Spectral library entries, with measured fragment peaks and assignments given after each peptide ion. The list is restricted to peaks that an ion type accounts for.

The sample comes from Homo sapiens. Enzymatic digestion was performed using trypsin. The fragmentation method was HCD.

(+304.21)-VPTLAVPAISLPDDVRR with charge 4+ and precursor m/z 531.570
m_z=957.510 h=8 annotation=y8 | m_z=940.488 h=13 annotation=y8-NH3 | m_z=786.506 h=39 annotation=b5 | m_z=757.394 h=27 annotation=y6 | m_z=740.371 h=20 annotation=y6-NH3 |
m_z=739.384 h=10 annotation=y6-H2O | m_z=715.468 h=36 annotation=b4 | m_z=620.347 h=84 annotation=y11^2+ M+1 | m_z=619.845 h=68 annotation=y11^2+ | m_z=602.384 h=71 annotation=b3 |
m_z=584.374 h=55 annotation=b3-H2O | m_z=571.319 h=23 annotation=y10^2+ | m_z=545.314 h=18 annotation=y4 | m_z=535.801 h=22 annotation=y9^2+ | m_z=479.259 h=19 annotation=y8^2+ |
m_z=430.289 h=15 annotation=y3 | m_z=404.285 h=100 annotation=b1 | m_z=379.201 h=19 annotation=y6^2+ | m_z=376.290 h=16 annotation=a1 | m_z=369.213 h=16 annotation=internal-PAIS |
m_z=305.216 h=14 annotation=cleaved tag | m_z=282.181 h=14 annotation=internal-PAI | m_z=273.162 h=9 annotation=y4^2+ | m_z=215.648 h=14 annotation=y3^2+ | m_z=201.123 h=8 annotation=internal-IS |
m_z=175.119 h=41 annotation=y1 | m_z=169.097 h=80 annotation=internal-PA | m_z=141.102 h=49 annotation=internal-PA-CO
Probability: 99%

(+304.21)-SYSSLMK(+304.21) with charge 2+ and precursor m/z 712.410
m_z=1032.573 h=16 annotation=y6 | m_z=973.497 h=33 annotation=b6 | m_z=869.508 h=22 annotation=y5 | m_z=842.458 h=55 annotation=b5 | m_z=824.448 h=18 annotation=b5-H2O |
m_z=814.463 h=21 annotation=a5 | m_z=782.477 h=20 annotation=y4 | m_z=729.373 h=48 annotation=b4 | m_z=701.378 h=11 annotation=a4 | m_z=695.446 h=19 annotation=y3 |
m_z=642.343 h=29 annotation=b3 | m_z=582.361 h=44 annotation=y2 | m_z=555.311 h=21 annotation=b2 | m_z=527.316 h=9 annotation=a2 | m_z=451.321 h=100 annotation=y1 |
m_z=392.248 h=45 annotation=b1 | m_z=305.215 h=42 annotation=cleaved tag
Probability: 99%

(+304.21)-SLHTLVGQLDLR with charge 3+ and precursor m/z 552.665
m_z=1014.594 h=7 annotation=y9 | m_z=913.545 h=9 annotation=y8 | m_z=800.461 h=22 annotation=y7 | m_z=701.393 h=24 annotation=y6 | m_z=642.391 h=5 annotation=b3 |
m_z=614.396 h=3 annotation=a3 | m_z=505.332 h=52 annotation=b2 | m_z=487.321 h=6 annotation=b2-H2O | m_z=477.337 h=8 annotation=a2 | m_z=419.760 h=5 annotation=b5-H2O^2+ |
m_z=392.248 h=20 annotation=b1 | m_z=372.223 h=23 annotation=b4^2+ | m_z=363.218 h=26 annotation=b4-H2O^2+ | m_z=321.699 h=26 annotation=b3^2+ | m_z=305.216 h=4 annotation=cleaved tag |
m_z=288.203 h=61 annotation=y2 | m_z=271.176 h=5 annotation=y2-NH3 | m_z=186.087 h=5 annotation=internal-GQ | m_z=175.119 h=19 annotation=y1 | m_z=158.092 h=4 annotation=y1-NH3 |
m_z=110.071 h=100 annotation=imm(H)
Probability: 99%

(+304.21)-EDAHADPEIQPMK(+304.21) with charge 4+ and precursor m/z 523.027
m_z=943.442 h=19 annotation=b6 | m_z=757.378 h=11 annotation=b4 | m_z=679.413 h=42 annotation=y3 | m_z=620.321 h=26 annotation=b3 | m_z=585.272 h=58 annotation=b8^2+ |
m_z=582.360 h=24 annotation=y2 | m_z=549.284 h=16 annotation=b2 | m_z=520.752 h=13 annotation=b7^2+ | m_z=472.225 h=100 annotation=b6^2+ | m_z=451.321 h=57 annotation=y1 |
m_z=414.713 h=12 annotation=b5^2+ | m_z=379.194 h=24 annotation=b4^2+ | m_z=340.211 h=8 annotation=y3^2+ | m_z=340.186 h=7 annotation=internal-PEI | m_z=305.215 h=13 annotation=cleaved tag |
m_z=227.102 h=14 annotation=internal-PE | m_z=226.118 h=13 annotation=internal-QP | m_z=110.071 h=55 annotation=imm(H)
Probability: 99%

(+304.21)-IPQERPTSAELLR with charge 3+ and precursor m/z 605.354
m_z=1379.725 h=49 annotation=y12-NH3 | m_z=1154.614 h=13 annotation=y10-NH3 | m_z=1025.570 h=10 annotation=y9-NH3 | m_z=886.498 h=85 annotation=y8 | m_z=789.441 h=11 annotation=y7 |
m_z=763.929 h=23 annotation=b11^2+ | m_z=707.387 h=67 annotation=b10^2+ | m_z=698.880 h=46 annotation=y12^2+ | m_z=690.366 h=27 annotation=y12-NH3^2+ | m_z=688.397 h=12 annotation=y6 |
m_z=642.866 h=14 annotation=b9^2+ | m_z=521.803 h=20 annotation=y9^2+ | m_z=464.780 h=13 annotation=b5^2+ | m_z=418.300 h=74 annotation=b1 | m_z=401.287 h=25 annotation=y3 |
m_z=390.306 h=17 annotation=a1 | m_z=305.215 h=11 annotation=cleaved tag | m_z=271.176 h=13 annotation=y2-NH3 | m_z=226.119 h=18 annotation=internal-PQ | m_z=175.119 h=100 annotation=y1 |
m_z=158.092 h=14 annotation=y1-NH3 | m_z=112.087 h=11 annotation=imm(R-NH3)
Probability: 99%